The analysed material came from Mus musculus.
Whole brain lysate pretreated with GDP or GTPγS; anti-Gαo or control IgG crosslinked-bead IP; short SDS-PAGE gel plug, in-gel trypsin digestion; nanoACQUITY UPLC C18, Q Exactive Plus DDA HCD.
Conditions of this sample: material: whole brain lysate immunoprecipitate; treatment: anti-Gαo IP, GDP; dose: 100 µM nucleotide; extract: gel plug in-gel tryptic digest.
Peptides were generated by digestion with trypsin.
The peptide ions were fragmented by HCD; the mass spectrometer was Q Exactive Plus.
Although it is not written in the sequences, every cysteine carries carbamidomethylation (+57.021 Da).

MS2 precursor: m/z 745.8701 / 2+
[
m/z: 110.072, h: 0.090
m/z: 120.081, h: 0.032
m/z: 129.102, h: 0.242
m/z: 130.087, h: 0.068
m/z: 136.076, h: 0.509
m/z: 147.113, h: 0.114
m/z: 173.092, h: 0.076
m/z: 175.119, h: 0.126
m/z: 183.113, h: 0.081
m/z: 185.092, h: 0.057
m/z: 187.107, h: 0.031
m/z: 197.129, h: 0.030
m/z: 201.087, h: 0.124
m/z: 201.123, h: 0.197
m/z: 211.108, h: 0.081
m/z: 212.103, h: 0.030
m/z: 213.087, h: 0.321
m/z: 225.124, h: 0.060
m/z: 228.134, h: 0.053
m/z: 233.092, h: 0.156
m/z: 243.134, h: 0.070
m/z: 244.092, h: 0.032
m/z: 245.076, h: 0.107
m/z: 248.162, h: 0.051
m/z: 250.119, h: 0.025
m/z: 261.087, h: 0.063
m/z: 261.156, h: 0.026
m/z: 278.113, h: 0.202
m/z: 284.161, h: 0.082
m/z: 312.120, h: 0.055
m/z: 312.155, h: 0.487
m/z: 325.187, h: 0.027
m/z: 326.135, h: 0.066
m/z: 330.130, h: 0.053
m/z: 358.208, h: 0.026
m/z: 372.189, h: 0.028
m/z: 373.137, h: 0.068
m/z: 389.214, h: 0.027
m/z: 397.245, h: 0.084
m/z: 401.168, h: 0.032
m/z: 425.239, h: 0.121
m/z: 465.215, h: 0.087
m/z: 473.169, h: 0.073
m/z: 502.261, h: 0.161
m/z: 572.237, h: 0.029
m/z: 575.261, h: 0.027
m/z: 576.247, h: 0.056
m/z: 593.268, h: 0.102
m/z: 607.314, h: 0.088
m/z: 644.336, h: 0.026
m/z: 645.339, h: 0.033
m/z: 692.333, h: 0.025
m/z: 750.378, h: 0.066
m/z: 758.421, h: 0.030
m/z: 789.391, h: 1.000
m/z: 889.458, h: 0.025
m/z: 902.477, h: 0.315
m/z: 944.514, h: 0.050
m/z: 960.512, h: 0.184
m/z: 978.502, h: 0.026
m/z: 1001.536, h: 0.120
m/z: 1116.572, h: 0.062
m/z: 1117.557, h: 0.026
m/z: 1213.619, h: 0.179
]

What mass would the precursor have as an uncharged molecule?
Take the m/z, subtract 1.00728, multiply what remains by 2, and you get 1489.726 Da.

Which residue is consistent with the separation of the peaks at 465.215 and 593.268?
Between the peaks lies a gap of 128.053, matching glutamine (Q), for which the residue mass is 128.059.

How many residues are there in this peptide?
13 amino acid residues.

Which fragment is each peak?
y1 +K = 147.113, y4 +CTG = 465.215, y5 +Q = 593.268, y6 +V = 692.333, y7 +P = 789.391, y8 +L = 902.477, y9 +V = 1001.536, y10 +N[Deamidated] = 1116.572, y11 +P = 1213.619, y11++ = 607.314, b2 +YN = 278.113, y1-H2O = 129.102, y1-NH3 = 130.087, y2-NH3 = 187.107, y5-H2O = 575.261, y5-NH3 = 576.247, b2-NH3 = 261.087, b4-NH3 = 473.169, b5-NH3 = 572.237, a2 = 250.119, int. PN[Deamidated]-CO = 185.092, int. PV = 197.129, int. NP = 212.103, int. PN[Deamidated] = 213.087, int. VQ = 228.134, int. PN[Deamidated]V = 312.155, int. PVQ = 325.187, int. PN[Deamidated]VL = 425.239, immonium Y = 136.076

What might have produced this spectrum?
YNPN[Deamidated]VLPVQCTGK 0.99

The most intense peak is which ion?
Peak m/z 789.391 -> y7: the last 7 residues (PVQCTGK), charge 1+.

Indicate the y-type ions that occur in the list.
y1, y4, y5, y6, y7, y8, y9, y10 and y11.

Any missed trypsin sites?
No, none.